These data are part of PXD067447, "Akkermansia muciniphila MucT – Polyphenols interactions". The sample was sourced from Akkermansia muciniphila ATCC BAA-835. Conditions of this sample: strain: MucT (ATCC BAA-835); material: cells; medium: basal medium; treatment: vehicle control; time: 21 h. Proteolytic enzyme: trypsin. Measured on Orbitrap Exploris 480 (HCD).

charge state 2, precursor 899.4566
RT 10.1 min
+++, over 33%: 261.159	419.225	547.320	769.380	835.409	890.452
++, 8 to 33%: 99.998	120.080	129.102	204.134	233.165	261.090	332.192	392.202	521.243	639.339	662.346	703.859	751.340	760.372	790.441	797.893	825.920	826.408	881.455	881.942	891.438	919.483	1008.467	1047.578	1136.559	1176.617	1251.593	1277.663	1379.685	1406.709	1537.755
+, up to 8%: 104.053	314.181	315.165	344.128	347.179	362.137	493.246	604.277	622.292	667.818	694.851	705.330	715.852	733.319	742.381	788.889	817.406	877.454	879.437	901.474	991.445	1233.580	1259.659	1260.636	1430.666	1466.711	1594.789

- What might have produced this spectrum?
  FLMETEKEKDKSQGK [0.99]

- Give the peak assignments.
  p-18^2 (890.452), y13^2 (769.380), y5 (547.320), b2 (261.159), y4 (419.225), b14^2 (826.408), a2 (233.165), y9 (1047.578), b13^2 (797.893), y8 (919.483), b10 (1251.593), y11 (1277.663), y7 (790.441), y6 (662.346), y14^2 (825.920), y12^2 (703.859), y10 (1176.617), b8 (1008.467), b11 (1379.685), y12 (1406.709), y11^2 (639.339), y13 (1537.755), y2 (204.134), y3 (332.192), y13-18^2 (760.372), Imm-F (120.080), b9 (1136.559), b3 (392.202), b4 (521.243), y1-18 (129.102), ME internal (261.090), b6 (751.340), y12-18^2 (694.851), b12 (1466.711), b14-18^2 (817.406), b13-18^2 (788.889), y3-17 (315.165), y8-18 (901.474), b5-18 (604.277), b5 (622.292), a4 (493.246), b6-18 (733.319), b10-18 (1233.580), b13 (1594.789), MET-18 internal (344.128), b7 (879.437), y3-18 (314.181), Imm-M (104.053), b8-17 (991.445), y11-18 (1259.659), MET internal (362.137), y11-17 (1260.636)

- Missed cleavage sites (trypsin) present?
  The number of missed sites is 3: after K7, K9 and K11.

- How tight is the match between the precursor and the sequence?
  The theoretical m/z is 899.4562, which gives an error of +0.4 ppm.

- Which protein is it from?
  Uncharacterized protein (Amuc_1910, B2UNK8), residues 78 to 92.